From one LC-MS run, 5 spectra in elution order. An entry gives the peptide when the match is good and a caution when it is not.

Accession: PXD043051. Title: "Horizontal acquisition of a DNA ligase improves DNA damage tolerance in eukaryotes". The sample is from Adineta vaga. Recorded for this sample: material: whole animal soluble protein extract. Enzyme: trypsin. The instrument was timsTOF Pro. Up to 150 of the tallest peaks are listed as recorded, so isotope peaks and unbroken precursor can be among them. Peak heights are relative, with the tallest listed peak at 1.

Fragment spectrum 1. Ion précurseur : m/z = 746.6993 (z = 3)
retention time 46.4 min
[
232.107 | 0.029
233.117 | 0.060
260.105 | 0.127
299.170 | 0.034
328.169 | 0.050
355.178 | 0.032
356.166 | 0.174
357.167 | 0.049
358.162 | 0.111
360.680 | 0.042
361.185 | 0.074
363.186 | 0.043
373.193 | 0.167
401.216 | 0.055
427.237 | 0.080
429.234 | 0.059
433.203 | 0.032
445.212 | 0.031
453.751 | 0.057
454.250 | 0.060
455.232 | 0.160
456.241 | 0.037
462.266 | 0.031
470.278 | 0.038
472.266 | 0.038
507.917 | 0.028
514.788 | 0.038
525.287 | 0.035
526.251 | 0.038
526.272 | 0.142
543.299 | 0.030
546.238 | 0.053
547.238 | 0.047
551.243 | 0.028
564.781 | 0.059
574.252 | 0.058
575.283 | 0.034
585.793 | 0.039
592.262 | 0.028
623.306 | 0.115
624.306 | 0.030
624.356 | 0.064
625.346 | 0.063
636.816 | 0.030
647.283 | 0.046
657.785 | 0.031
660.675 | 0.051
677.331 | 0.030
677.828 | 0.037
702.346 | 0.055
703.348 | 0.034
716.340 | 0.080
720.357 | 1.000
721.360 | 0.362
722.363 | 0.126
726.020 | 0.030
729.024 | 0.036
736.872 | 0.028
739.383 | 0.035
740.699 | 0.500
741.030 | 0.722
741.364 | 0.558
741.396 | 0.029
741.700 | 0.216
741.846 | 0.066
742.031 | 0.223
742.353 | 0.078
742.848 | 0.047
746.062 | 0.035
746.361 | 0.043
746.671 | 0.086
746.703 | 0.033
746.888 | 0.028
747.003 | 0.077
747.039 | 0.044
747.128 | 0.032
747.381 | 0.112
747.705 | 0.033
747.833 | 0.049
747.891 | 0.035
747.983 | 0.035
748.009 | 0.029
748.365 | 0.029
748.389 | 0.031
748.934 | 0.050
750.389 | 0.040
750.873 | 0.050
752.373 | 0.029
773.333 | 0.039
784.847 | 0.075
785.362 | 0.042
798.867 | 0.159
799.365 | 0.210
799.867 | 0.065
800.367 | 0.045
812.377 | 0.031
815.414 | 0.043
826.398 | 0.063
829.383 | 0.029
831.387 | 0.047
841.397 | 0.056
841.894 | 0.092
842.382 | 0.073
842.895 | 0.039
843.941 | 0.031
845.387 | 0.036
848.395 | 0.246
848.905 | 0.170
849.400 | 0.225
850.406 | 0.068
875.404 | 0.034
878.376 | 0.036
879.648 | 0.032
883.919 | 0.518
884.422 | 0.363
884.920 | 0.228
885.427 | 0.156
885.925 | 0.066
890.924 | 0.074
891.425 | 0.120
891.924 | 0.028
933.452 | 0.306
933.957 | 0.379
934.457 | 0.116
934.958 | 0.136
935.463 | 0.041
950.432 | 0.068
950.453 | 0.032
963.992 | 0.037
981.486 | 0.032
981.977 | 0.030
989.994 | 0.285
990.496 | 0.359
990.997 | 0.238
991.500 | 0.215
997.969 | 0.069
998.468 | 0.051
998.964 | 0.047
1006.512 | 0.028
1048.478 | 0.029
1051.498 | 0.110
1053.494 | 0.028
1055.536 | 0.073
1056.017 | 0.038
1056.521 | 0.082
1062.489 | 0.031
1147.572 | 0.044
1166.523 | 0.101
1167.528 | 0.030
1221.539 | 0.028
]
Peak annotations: 363.186 (y3 +SEK) | 526.251 (y4 +Y) | 623.306 (y5 +P) | 720.357 (y6 +P) | 360.680 (y6 2+) | 950.453 (y8 +TE) | 1051.498 (y9 +T) | 1166.523 (y10 +D) | 741.846 (y12 2+ +K[Carbamidomethyl]M) | 798.867 (y13 2+ +N) | 848.395 (y14 2+ +V) | 883.919 (y15 2+ +A) | 933.452 (y16 2+ +V) | 989.994 (y17 2+ +I) | 260.105 (b2 +QM) | 373.193 (b3 +I) | 472.266 (b4 +V) | 543.299 (b5 +A) | 702.346 (y6-H2O) | 831.387 (y7-H2O) | 875.404 (y15-NH3 2+) | 981.486 (y17-NH3 2+) | 355.178 (b3-H2O) | 356.166 (b3-NH3) | 454.250 (b4-H2O) | 455.232 (b4-NH3) | 525.287 (b5-H2O) | 526.272 (b5-NH3) | 624.356 (b6-H2O) | 625.346 (b6-NH3) | 739.383 (b7-NH3) | 462.266 (b8-H2O 2+) | 1055.536 (b9-NH3) | 585.793 (b10-NH3 2+) | 750.873 (b13-H2O 2+) | 232.107 (a2) | 740.699 (precursor-H2O 3+) | 746.703 (precursor 3+) | 445.212 (internal PPYS) | 546.238 (internal NK[Carbamidomethyl]MD) | 574.252 (internal PPYSE) | 357.167 (b3-NH3 13C) | 624.306 (y5 13C) | 703.348 (y6-H2O 13C) | 721.360 (y6 13C) | 722.363 (y6 13C2) | 741.030 (precursor-H2O 3+ 13C) | 741.364 (precursor-H2O 3+ 13C2) | 741.700 (precursor-H2O 3+ 13C3) | 742.353 (y12 2+ 13C) | 747.039 (precursor 3+ 13C) | 799.365 (y13 2+ 13C) | 799.867 (y13 2+ 13C2) | 800.367 (y13 2+ 13C3) | 848.905 (y14 2+ 13C) | 849.400 (y14 2+ 13C2) | 884.422 (y15 2+ 13C) | 884.920 (y15 2+ 13C2) | 885.427 (y15 2+ 13C3) | 933.957 (y16 2+ 13C) | 934.457 (y16 2+ 13C2) | 934.958 (y16 2+ 13C3) | 990.496 (y17 2+ 13C) | 990.997 (y17 2+ 13C2) | 991.500 (y17 2+ 13C3) | 1167.528 (y10 13C)
Best hit: QMIVAVNK[Carbamidomethyl]MDTTEPPYSEK
ID confidence: 0.65
Other possibilities: QMIVAVNKM[Carbamidomethyl]DTTEPPYSEK [0.10]
The doubt is over which residue is modified.

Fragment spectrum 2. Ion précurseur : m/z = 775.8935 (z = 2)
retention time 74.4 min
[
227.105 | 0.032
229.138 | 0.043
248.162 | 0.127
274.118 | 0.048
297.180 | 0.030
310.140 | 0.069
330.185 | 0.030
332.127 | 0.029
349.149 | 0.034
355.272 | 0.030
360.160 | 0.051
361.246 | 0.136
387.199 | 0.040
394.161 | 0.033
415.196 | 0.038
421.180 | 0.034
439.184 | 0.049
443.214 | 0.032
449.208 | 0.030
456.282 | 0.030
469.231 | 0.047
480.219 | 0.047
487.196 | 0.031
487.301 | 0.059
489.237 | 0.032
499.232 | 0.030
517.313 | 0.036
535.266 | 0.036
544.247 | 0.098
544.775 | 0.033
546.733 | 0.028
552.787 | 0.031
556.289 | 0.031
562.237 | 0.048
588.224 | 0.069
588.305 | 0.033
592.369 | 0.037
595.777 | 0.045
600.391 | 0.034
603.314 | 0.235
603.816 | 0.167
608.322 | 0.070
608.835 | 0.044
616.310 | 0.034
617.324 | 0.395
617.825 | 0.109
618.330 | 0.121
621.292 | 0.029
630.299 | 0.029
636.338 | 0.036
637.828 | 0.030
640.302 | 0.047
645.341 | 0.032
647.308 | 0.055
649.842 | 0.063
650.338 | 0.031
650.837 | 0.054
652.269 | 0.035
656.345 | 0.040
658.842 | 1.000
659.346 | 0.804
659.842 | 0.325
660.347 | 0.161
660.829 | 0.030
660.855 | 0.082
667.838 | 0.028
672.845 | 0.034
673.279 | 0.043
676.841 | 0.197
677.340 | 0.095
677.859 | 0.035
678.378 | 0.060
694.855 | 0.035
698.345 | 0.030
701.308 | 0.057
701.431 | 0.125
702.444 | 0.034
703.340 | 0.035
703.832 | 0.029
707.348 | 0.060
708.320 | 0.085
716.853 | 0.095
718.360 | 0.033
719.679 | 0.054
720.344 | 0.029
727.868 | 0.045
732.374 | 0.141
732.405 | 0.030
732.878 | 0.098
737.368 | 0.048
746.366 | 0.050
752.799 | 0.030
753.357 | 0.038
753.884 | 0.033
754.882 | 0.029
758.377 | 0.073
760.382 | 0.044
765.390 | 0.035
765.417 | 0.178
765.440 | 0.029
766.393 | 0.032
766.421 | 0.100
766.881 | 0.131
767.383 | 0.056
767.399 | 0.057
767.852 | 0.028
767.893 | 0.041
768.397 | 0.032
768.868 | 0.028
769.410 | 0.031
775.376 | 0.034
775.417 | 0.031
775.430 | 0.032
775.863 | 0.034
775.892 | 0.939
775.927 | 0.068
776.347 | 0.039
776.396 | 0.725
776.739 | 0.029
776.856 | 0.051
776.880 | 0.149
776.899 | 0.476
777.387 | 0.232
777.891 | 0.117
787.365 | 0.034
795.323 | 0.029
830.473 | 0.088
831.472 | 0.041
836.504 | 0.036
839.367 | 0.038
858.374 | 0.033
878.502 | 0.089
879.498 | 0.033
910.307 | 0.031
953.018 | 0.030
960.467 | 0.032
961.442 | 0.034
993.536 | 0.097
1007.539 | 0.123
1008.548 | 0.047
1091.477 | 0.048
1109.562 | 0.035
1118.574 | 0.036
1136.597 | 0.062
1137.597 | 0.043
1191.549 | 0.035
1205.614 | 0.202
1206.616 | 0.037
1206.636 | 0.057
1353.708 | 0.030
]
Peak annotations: 248.162 (y2 +TK) | 361.246 (y3 +L) | 678.378 (y6 +SMV) | 765.417 (y7 +S) | 878.502 (y8 +I) | 1007.539 (y9 +E) | 1136.597 (y10 +E) | 617.324 (y11 2+ +P) | 658.842 (y12 2+ +T[Dehydrated]) | 732.374 (y13 2+ +F) | 415.196 (b4) | 544.247 (b5 +E) | 673.279 (b6 +E) | 1091.477 (b10) | 1118.574 (y10-H2O) | 608.322 (y11-H2O 2+) | 649.842 (y12-H2O 2+) | 766.881 (precursor-H2O 2+) | 775.892 (precursor 2+) | 310.140 (internal T[Dehydrated]PE) | 439.184 (internal T[Dehydrated]PEE) | 469.231 (internal PEEI) | 617.825 (y11 2+ 13C) | 618.330 (y11 2+ 13C2) | 650.338 (y12-H2O 2+ 13C) | 659.346 (y12 2+ 13C) | 659.842 (y12 2+ 13C2) | 660.347 (y12 2+ 13C3) | 732.878 (y13 2+ 13C) | 766.421 (y7 13C) | 767.383 (precursor-H2O 2+ 13C) | 776.396 (precursor 2+ 13C) | 879.498 (y8 13C) | 1008.548 (y9 13C) | 1137.597 (y10 13C)
Best hit: SFT[Dehydrated]PEEISSMVLTK
ID confidence: 0.90
Modified residues: dehydration on T3
Elemental formula: C69H111N15O23S
Calculated monoisotopic mass: 1549.7698 Da

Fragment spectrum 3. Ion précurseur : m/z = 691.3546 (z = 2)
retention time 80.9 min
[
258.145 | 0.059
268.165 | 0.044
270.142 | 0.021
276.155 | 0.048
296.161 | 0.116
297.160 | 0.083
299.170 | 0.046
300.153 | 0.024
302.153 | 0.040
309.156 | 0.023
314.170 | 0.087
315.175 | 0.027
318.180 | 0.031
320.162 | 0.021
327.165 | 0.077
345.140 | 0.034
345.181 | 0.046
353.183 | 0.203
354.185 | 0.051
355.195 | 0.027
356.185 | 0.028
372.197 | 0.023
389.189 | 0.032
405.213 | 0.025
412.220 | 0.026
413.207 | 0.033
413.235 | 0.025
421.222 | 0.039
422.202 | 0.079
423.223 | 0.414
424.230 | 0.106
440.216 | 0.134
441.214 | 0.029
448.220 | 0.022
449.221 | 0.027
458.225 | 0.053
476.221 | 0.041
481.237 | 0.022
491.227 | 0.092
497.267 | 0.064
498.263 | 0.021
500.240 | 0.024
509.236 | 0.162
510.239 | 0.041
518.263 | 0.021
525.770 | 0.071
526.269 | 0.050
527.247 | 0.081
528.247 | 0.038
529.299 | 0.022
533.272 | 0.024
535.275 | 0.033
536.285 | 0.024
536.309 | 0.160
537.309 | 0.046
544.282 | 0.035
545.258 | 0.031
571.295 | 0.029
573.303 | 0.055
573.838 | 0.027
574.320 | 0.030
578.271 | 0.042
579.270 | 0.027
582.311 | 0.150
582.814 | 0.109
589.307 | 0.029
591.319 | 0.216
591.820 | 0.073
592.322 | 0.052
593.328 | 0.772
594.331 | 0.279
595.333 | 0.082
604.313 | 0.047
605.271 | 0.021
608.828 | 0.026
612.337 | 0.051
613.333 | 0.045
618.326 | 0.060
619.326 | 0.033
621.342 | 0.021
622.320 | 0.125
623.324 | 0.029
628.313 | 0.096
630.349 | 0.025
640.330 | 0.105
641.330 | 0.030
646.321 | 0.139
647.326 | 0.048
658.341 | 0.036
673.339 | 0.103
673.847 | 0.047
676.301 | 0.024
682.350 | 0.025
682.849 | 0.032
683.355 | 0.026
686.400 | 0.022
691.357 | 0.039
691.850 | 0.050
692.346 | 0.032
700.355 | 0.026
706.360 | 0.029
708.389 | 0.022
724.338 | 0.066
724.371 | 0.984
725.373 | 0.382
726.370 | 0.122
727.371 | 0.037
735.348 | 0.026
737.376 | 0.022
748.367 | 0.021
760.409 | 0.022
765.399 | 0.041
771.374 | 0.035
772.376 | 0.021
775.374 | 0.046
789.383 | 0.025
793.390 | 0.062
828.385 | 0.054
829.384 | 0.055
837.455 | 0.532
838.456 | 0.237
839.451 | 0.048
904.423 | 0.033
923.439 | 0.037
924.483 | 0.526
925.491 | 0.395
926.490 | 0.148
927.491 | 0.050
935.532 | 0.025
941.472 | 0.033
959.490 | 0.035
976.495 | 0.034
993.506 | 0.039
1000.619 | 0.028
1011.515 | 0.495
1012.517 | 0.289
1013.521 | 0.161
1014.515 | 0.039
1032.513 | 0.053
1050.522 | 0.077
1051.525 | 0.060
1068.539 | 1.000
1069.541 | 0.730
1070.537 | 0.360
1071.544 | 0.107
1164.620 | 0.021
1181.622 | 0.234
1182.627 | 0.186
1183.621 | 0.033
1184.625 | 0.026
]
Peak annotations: 276.155 (y2 +EK) | 423.223 (y3 +F) | 536.309 (y4 +L) | 593.328 (y5 +G) | 724.371 (y6 +M) | 837.455 (y7 +L) | 924.483 (y8 +S) | 1011.515 (y9 +S) | 1068.539 (y10 +G) | 1181.622 (y11 +L) | 591.319 (y11 2+) | 314.170 (b3 +EAL) | 458.225 (b5 +GS) | 545.258 (b6 +S) | 658.341 (b7 +L) | 789.383 (b8 +M) | 959.490 (b10 +GL) | 258.145 (y2-H2O) | 405.213 (y3-H2O) | 706.360 (y6-H2O) | 993.506 (y9-H2O) | 1050.522 (y10-H2O) | 525.770 (y10-H2O 2+) | 582.311 (y11-H2O 2+) | 618.326 (y12-NH3 2+) | 296.161 (b3-H2O) | 353.183 (b4-H2O) | 440.216 (b5-H2O) | 527.247 (b6-H2O) | 640.330 (b7-H2O) | 771.374 (b8-H2O) | 828.385 (b9-H2O) | 941.472 (b10-H2O) | 630.349 (a7) | 682.350 (precursor-H2O 2+) | 682.849 (precursor-NH3 2+) | 691.357 (precursor 2+) | 302.153 (internal LMG) | 318.180 (internal GLF) | 389.189 (internal SLMG) | 449.221 (internal MGLF) | 315.175 (b3 13C) | 354.185 (b4-H2O 13C) | 424.230 (y3 13C) | 526.269 (y10-H2O 2+ 13C) | 528.247 (b6-H2O 13C) | 537.309 (y4 13C) | 582.814 (y11-H2O 2+ 13C) | 591.820 (y11 2+ 13C) | 592.322 (y11 2+ 13C2) | 594.331 (y5 13C) | 595.333 (y5 13C2) | 641.330 (b7-H2O 13C) | 683.355 (precursor-NH3 2+ 13C) | 725.373 (y6 13C) | 726.370 (y6 13C2) | 727.371 (y6 13C3) | 772.376 (b8-H2O 13C) | 829.384 (b9-H2O 13C) | 838.456 (y7 13C) | 839.451 (y7 13C2) | 925.491 (y8 13C) | 926.490 (y8 13C2) | 927.491 (y8 13C3) | 1012.517 (y9 13C) | 1013.521 (y9 13C2) | 1051.525 (y10-H2O 13C) | 1069.541 (y10 13C) | 1070.537 (y10 13C2) | 1071.544 (y10 13C3) | 1182.627 (y11 13C) | 1183.621 (y11 13C2) | 1184.625 (y11 13C3)
Best hit: EALGSSLMGLFEK
ID confidence: 0.75

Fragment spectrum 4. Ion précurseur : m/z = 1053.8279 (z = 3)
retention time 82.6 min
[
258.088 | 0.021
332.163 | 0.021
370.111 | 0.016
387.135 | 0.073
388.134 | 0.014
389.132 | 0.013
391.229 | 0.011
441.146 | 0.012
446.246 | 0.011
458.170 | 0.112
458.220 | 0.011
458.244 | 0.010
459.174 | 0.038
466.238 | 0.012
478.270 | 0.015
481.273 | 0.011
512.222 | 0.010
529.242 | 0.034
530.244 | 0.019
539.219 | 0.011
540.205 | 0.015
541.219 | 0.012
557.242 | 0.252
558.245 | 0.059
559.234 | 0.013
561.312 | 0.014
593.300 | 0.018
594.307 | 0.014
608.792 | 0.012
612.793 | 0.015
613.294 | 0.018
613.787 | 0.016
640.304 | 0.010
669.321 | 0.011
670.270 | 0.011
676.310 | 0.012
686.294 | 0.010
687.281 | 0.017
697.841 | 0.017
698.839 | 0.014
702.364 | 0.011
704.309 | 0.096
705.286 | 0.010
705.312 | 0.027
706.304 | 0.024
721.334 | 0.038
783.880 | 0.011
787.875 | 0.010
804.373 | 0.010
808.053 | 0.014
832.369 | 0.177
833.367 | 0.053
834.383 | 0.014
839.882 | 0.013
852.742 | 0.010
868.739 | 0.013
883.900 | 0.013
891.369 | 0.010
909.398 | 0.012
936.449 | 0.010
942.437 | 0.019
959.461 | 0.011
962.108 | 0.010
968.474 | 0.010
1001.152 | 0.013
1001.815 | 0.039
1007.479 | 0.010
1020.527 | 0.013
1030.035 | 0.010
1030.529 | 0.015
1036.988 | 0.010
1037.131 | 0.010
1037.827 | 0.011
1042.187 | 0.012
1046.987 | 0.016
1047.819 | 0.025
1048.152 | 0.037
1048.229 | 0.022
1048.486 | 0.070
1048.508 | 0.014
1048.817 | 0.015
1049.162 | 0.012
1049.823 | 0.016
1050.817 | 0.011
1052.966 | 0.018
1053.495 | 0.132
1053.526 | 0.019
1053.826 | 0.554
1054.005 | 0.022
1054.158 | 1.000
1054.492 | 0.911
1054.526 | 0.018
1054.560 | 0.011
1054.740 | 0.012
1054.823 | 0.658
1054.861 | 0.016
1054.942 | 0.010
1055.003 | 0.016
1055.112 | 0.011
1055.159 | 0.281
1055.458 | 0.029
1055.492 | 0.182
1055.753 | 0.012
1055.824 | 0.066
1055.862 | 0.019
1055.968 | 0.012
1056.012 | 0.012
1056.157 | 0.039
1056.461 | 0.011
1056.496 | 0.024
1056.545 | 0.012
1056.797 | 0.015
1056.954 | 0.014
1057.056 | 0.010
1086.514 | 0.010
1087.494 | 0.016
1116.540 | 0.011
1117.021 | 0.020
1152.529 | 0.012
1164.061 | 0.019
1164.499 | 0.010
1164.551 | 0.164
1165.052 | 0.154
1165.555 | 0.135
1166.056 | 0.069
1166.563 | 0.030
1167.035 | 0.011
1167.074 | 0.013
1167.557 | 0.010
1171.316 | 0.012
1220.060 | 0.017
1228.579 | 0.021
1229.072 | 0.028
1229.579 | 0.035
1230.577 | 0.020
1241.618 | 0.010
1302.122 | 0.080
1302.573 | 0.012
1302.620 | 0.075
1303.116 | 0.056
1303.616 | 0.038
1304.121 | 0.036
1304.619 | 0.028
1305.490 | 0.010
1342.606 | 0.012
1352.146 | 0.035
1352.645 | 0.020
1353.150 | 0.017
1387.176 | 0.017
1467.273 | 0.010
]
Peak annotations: 478.270 (y4) | 593.300 (y5 +N[Deamidated]) | 1087.494 (y9) | 612.793 (y10 2+ +H) | 669.321 (y11 2+ +I) | 697.841 (y12 2+ +G) | 783.880 (y14 2+ +TA) | 942.437 (y17 2+ +GME) | 1164.551 (y21 2+) | 1228.579 (y22 2+ +Q) | 1302.122 (y23 2+ +F) | 1387.176 (y25 2+ +AV) | 258.088 (b2 +C[Carbamidomethyl]P) | 387.135 (b3 +E) | 458.170 (b4 +A) | 557.242 (b5 +V) | 704.309 (b6 +F) | 832.369 (b7 +Q) | 1036.988 (b19 2+) | 839.882 (y15-NH3 2+) | 1220.060 (y22-NH3 2+) | 539.219 (b5-H2O) | 686.294 (b6-H2O) | 529.242 (a5) | 676.310 (a6) | 804.373 (a7) | 1047.819 (precursor-H2O 3+) | 1053.826 (precursor 3+) | 332.163 (internal PSF) | 459.174 (b4 13C) | 530.244 (a5 13C) | 558.245 (b5 13C) | 594.307 (y5 13C) | 613.294 (y10 2+ 13C) | 705.312 (b6 13C) | 833.367 (b7 13C) | 1048.152 (precursor-H2O 3+ 13C) | 1048.486 (precursor-H2O 3+ 13C2) | 1048.817 (precursor-H2O 3+ 13C3) | 1054.158 (precursor 3+ 13C) | 1054.492 (precursor 3+ 13C2) | 1165.052 (y21 2+ 13C) | 1165.555 (y21 2+ 13C2) | 1166.056 (y21 2+ 13C3) | 1229.072 (y22 2+ 13C) | 1229.579 (y22 2+ 13C2) | 1302.620 (y23 2+ 13C) | 1303.116 (y23 2+ 13C2) | 1303.616 (y23 2+ 13C3)
Best hit: C[Carbamidomethyl]PEAVFQPSFLGMETAGIHETTYN[Deamidated]SIMK
ID confidence: 0.98
Modified residues: carbamidomethylation on C1 and deamidation on N24
Elemental formula: C139H211N33O45S3
Calculated monoisotopic mass: 3158.4399 Da

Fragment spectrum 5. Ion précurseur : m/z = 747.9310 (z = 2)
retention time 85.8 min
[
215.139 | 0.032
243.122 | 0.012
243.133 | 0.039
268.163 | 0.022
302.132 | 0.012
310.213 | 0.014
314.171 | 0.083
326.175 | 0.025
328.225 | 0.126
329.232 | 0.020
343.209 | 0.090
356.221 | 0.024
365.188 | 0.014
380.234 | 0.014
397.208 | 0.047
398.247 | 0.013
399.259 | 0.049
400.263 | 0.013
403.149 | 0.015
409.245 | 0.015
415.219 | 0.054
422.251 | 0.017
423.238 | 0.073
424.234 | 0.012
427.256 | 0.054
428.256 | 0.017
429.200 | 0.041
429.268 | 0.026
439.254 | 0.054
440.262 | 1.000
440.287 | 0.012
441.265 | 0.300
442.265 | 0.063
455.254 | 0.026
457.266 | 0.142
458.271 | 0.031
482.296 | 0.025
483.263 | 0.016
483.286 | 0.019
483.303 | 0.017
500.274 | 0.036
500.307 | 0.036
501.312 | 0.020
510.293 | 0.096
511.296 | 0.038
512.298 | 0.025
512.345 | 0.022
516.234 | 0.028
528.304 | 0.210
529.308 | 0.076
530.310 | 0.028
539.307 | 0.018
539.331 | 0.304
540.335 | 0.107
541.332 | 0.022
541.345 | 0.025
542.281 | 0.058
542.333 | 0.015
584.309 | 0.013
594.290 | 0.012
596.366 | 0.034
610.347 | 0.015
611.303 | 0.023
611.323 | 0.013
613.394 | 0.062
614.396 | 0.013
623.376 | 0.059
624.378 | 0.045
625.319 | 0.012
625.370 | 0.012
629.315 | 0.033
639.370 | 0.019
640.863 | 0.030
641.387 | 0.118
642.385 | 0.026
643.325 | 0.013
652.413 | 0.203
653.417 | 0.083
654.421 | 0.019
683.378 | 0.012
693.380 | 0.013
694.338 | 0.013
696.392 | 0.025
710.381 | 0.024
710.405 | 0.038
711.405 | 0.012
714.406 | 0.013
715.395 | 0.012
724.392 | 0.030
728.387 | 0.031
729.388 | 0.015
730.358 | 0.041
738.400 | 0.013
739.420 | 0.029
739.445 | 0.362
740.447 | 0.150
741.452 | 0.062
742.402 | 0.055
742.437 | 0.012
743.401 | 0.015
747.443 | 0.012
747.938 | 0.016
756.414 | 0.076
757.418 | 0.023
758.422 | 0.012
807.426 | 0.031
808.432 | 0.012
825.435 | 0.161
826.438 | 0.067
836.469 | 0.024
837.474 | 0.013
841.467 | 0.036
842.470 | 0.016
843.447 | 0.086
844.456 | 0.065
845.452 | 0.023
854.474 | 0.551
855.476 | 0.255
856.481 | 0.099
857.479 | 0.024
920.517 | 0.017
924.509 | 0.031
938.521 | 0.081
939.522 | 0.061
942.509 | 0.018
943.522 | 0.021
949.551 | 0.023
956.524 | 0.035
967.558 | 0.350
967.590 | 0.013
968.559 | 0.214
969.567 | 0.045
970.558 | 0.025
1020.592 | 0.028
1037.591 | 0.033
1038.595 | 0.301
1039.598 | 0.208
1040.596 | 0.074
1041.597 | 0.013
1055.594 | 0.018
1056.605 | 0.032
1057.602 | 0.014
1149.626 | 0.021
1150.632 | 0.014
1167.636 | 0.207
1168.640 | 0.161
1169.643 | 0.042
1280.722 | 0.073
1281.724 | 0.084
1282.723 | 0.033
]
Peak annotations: 739.445 (y7) | 854.474 (y8 +D) | 967.558 (y9 +L) | 1038.595 (y10 +A) | 1167.636 (y11 +E) | 1280.722 (y12 +L) | 640.863 (y12 2+) | 215.139 (b2 +TL) | 328.225 (b3 +L) | 457.266 (b4 +E) | 528.304 (b5 +A) | 641.387 (b6 +L) | 756.414 (b7 +D) | 836.469 (y8-H2O) | 949.551 (y9-H2O) | 1020.592 (y10-H2O) | 1149.626 (y11-H2O) | 310.213 (b3-H2O) | 439.254 (b4-H2O) | 510.293 (b5-H2O) | 623.376 (b6-H2O) | 738.400 (b7-H2O) | 429.268 (a4) | 500.307 (a5) | 613.394 (a6) | 739.420 (precursor-NH3 2+) | 243.133 (internal LE) | 314.171 (internal LEA) | 356.221 (internal LLE) | 427.256 (internal LLEA) | 429.200 (internal EALD) | 428.256 (internal LLEA 13C) | 458.271 (b4 13C) | 501.312 (a5 13C) | 511.296 (b5-H2O 13C) | 512.298 (b5-H2O 13C2) | 529.308 (b5 13C) | 530.310 (b5 13C2) | 614.396 (a6 13C) | 624.378 (b6-H2O 13C) | 642.385 (b6 13C) | 740.447 (y7 13C) | 741.452 (y7 13C2) | 757.418 (b7 13C) | 758.422 (b7 13C2) | 837.474 (y8-H2O 13C) | 855.476 (y8 13C) | 856.481 (y8 13C2) | 857.479 (y8 13C3) | 968.559 (y9 13C) | 969.567 (y9 13C2) | 1039.598 (y10 13C) | 1040.596 (y10 13C2) | 1041.597 (y10 13C3) | 1150.632 (y11-H2O 13C) | 1168.640 (y11 13C) | 1169.643 (y11 13C2) | 1281.724 (y12 13C) | 1282.723 (y12 13C2)
Best hit: TLLEALDAIVPPSR
ID confidence: 0.85
Modified residues: none
Elemental formula: C67H115N17O21
Calculated monoisotopic mass: 1493.8453 Da